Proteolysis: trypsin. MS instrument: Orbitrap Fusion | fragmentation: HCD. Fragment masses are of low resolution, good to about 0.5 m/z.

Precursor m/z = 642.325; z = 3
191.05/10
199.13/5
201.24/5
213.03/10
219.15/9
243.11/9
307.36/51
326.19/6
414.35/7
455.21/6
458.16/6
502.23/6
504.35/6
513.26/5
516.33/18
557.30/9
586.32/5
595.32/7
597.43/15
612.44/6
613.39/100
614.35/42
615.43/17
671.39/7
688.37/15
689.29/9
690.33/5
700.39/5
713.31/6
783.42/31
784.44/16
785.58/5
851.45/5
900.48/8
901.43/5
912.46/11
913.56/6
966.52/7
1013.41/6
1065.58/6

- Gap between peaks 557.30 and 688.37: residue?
  The difference is 131.07, which corresponds to methionine (M), residue mass 131.04.

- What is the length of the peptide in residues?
  17 residues in total.

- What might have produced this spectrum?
    VSNQQMPDLEGLPPMLR (99%)

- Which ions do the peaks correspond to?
  y5^2+: 307.36
y9-18^2+: 504.35
y9^2+: 513.26
y4: 516.33
b5: 557.30
y5-18: 595.32
y5: 613.39
y5 M+1: 614.35
b6-17: 671.39
b6: 688.37
y7: 783.42
y7 M+1: 784.44
b8: 900.48
b8 M+1: 901.43
y8: 912.46
b9: 1013.41